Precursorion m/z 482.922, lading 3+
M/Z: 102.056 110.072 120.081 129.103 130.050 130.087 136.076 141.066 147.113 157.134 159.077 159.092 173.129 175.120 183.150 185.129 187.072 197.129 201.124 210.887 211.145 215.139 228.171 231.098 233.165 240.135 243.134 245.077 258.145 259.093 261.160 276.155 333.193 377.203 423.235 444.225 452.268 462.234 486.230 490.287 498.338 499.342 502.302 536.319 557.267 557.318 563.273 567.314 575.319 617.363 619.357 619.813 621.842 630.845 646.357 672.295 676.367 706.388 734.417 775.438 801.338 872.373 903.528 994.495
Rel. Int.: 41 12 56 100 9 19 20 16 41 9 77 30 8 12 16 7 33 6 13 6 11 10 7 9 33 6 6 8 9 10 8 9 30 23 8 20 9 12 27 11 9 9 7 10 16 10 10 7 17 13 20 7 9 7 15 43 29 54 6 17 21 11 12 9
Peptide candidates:
1) DAEEVKVWITEK	99%
Modifications: none
Molecular formula: C65H103N15O22
Calculated monoisotopic mass: 1445.7402 Da
Bond coverage: 8 of 11
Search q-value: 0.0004
Order not fixed by the main ion series: D1-A2, E3-V5
Matched peaks: {"y1": 147.11, "y2": 276.16, "y3": 377.20, "y4": 490.29, "y5": 676.37, "y6": 775.44, "y7": 903.53, "y7^2": 452.27, "y10^2": 630.85, "b2": 187.07, "y1-18": 129.10, "y1-17": 130.09, "y2-18": 258.15, "y9-18^2": 557.32, "y10-18^2": 621.84, "a2": 159.08, "E immonium": 102.06, "W immonium": 159.09}

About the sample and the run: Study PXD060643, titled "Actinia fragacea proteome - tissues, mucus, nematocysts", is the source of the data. Biological source: Actinia fragacea. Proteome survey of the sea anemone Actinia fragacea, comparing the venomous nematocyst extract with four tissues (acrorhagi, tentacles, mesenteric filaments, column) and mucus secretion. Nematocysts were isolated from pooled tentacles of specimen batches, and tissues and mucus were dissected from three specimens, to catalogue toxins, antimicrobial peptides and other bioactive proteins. Sample details: extract: SDT buffer protein extract, trypsin digest. Enzyme: trypsin. Precursors were fragmented using HCD; instrument: Q Exactive HF.